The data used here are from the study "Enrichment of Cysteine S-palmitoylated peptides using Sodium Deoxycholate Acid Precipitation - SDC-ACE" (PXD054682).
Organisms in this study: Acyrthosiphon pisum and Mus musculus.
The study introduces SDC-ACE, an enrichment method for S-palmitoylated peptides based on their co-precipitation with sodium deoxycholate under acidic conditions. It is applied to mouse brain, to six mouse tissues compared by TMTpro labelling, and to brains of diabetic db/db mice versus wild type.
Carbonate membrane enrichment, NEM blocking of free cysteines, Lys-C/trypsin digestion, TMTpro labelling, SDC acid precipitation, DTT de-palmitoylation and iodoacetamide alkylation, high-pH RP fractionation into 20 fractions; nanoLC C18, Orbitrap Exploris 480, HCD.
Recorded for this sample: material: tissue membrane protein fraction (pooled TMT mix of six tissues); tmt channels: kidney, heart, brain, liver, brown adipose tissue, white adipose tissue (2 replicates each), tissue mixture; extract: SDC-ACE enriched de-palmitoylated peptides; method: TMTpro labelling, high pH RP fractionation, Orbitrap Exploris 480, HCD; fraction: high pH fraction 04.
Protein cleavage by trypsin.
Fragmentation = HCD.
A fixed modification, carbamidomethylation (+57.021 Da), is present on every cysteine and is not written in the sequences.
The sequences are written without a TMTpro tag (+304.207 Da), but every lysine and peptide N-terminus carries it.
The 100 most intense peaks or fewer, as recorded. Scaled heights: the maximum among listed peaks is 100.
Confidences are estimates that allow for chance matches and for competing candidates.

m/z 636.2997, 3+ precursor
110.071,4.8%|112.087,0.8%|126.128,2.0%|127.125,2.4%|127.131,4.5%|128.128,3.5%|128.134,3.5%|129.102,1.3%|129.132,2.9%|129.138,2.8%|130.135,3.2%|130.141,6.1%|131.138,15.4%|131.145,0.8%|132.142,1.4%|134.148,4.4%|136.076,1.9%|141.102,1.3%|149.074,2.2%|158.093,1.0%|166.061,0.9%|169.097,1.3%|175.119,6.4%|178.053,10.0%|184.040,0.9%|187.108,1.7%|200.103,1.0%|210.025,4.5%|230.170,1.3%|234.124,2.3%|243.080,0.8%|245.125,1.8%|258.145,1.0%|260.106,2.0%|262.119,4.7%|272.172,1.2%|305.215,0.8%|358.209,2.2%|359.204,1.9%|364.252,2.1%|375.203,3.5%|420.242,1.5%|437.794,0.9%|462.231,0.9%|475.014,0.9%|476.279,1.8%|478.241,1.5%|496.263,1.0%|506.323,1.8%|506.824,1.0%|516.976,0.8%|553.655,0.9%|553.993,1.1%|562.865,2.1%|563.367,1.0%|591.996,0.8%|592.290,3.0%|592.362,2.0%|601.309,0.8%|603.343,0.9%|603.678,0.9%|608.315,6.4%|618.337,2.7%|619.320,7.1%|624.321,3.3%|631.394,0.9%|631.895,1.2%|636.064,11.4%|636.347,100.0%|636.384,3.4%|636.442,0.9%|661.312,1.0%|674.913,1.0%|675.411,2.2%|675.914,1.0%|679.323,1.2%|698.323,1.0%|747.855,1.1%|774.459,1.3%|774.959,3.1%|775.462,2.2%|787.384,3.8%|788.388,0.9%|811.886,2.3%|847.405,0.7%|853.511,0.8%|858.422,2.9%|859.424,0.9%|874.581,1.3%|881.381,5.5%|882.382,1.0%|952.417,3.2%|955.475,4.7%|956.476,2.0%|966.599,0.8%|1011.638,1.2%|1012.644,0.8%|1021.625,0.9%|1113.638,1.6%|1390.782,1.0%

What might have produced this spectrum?
1. N(+0.98)GDSSDAPAYGAHPSR (98%)

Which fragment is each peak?
110.07 = Imm-H | 112.09 = Imm-R-NH3 | 126.13 = tag reporter | 127.13 = tag reporter | 127.13 = tag reporter | 128.13 = tag reporter | 128.13 = tag reporter | 129.13 = tag reporter | 129.14 = tag reporter | 130.14 = tag reporter | 130.14 = tag reporter | 131.14 = tag reporter | 131.15 = tag reporter | 132.14 = tag reporter | 134.15 = tag reporter | 136.08 = Imm-Y | 158.09 = y1-NH3 | 175.12 = y1 | 245.13 = y2-NH3 | 305.22 = whole tag | 359.20 = y3 | 420.24 = b1 | 478.24 = y9++ | 496.26 = y4 | 592.29 = b3 | 624.32 = y6 | 661.31 = b4-H2O | 679.32 = b4 | 787.38 = y7 | 788.39 = y7 isotope | 858.42 = y8 | 859.42 = y8 isotope | 881.38 = b6 | 882.38 = b6 isotope | 952.42 = b7 | 955.48 = y9 | 956.48 = y9 isotope

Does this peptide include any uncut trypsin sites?
No missed sites.